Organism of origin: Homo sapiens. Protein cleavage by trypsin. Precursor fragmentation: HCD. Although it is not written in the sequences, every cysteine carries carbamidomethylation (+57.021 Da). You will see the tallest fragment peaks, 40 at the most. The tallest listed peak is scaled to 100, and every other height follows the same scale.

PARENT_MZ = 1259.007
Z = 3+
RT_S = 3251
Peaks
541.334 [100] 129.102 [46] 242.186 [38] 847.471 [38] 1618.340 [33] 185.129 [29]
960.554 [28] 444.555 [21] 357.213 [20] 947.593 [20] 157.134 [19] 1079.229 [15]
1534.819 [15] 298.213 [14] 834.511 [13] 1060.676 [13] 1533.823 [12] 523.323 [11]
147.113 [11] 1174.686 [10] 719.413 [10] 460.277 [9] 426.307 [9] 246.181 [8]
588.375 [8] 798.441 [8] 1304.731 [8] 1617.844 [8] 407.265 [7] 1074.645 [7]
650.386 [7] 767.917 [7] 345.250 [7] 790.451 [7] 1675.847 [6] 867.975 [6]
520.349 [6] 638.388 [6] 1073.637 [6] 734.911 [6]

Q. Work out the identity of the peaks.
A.
ion	m/z
y1	147.113
y2	246.181
y3	345.250
y4	460.277
y5	588.375
y6	719.413
y7	790.451
y8	847.471
y9	960.554
y10	1073.637
y11	1174.686
y14	1533.823
y30^2	1617.844
b2	185.129
b3	298.213
b4	426.307
b5	541.334
b6	638.388
b8	834.511
b9	947.593
b10	1060.676
y1-H2O	129.102
b5-H2O	523.323
a2	157.134
int LK	242.186
int LKD	357.213
int PPVI	407.265
int PPVIL	520.349
y10 M+1	1074.645
y14 M+1	1534.819

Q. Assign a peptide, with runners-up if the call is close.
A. AILKDPPVILYDEATSSLDSITEETILGAMKDVVK
Certainty: 99%

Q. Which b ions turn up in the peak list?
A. b2, b3, b4, b5, b6, b8, b9 and b10.

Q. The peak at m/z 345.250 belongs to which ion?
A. Ion y3 is the peak at m/z 345.250: the last 3 residues (VVK), charge 1+.